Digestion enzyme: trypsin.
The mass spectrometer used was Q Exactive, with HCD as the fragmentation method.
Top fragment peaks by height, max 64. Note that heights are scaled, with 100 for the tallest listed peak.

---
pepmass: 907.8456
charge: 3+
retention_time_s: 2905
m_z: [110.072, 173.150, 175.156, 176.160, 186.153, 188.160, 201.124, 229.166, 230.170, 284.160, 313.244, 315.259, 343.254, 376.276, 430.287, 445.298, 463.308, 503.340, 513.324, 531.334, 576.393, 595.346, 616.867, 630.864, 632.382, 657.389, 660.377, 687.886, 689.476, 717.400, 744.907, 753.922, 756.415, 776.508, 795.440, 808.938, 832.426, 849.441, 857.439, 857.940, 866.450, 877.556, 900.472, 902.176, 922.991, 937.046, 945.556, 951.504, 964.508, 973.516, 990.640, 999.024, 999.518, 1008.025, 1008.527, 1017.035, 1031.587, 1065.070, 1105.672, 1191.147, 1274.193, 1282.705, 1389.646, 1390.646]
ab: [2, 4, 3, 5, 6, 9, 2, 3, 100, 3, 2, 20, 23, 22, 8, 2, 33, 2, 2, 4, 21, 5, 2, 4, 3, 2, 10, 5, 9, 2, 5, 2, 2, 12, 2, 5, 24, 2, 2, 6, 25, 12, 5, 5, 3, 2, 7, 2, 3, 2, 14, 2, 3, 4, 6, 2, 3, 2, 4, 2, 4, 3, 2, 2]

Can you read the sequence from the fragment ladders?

From precursor m/z 907.8456 and charge 3+, the neutral mass comes to 2720.515 Da.

y ladder, starting at 19.018 for water plus a proton, read from the C-terminus:
y1 376.276: +357.258 = K(+229.16)
y2 463.308: +87.032 = S
y3 576.393: +113.085 = L/I
y4 689.476: +113.083 = L/I
y5 776.508: +87.032 = S
y6 877.556: +101.048 = T
y7 990.640: +113.084 = L/I
y8 1105.672: +115.032 = D
From the last y ion to the whole peptide (MH+): 1615.85 = an unassigned stretch

For the b series, read from the N-terminus and start from a proton (1.007):
b1 343.254: +342.247 = L/I with the terminal +229.16
b2 430.287: +87.033 = S
b3 531.334: +101.047 = T
b4 660.377: +129.043 = E
b5 717.400: +57.023 = G
b6 832.426: +115.026 = D

Given the precursor mass, the b ion at 832.426 and the y ion at 1105.672 break bonds that are 784.43 apart: an unassigned stretch

That gives (+229.16)-LSTEGD<gap 784.43>DLTSLLSK(+229.16); these steps do not settle the rest. Mass does not tell L from I, so L stands for either.

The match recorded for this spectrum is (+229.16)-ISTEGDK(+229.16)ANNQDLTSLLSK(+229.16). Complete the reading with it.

Gap 784.43 -> K(+229.16)ANNQ (784.439)
The peptide's calculated mass is 2720.516 Da.

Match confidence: very strong
Annotation: 376.276: y1, 463.308: y2, 576.393: y3, 689.476: y4, 776.508: y5, 877.556: y6, 990.640: y7, 1105.672: y8, 945.556: y13++, 1031.587: y15++, 343.254: b1, 430.287: b2, 531.334: b3, 660.377: b4, 717.400: b5, 832.426: b6, 595.346: b7++, 630.864: b8++, 687.886: b9++, 744.907: b10++, 808.938: b11++, 866.450: b12++, 922.991: b13++, 973.516: b14++, 1017.035: b15++, 445.298: y2-H2O, 937.046: y13-NH3++, 513.324: b3-H2O, 857.439: b12-H2O++, 857.940: b12-NH3++, 964.508: b14-H2O++, 1008.025: b15-H2O++, 1008.527: b15-NH3++, 1065.070: b16-NH3++, 315.259: a1, 503.340: a3, 632.382: a4, 902.176: p-NH3+++, 201.124: internal-SL, 657.389: internal-K(+229.16)ANN, 230.170: cleaved tag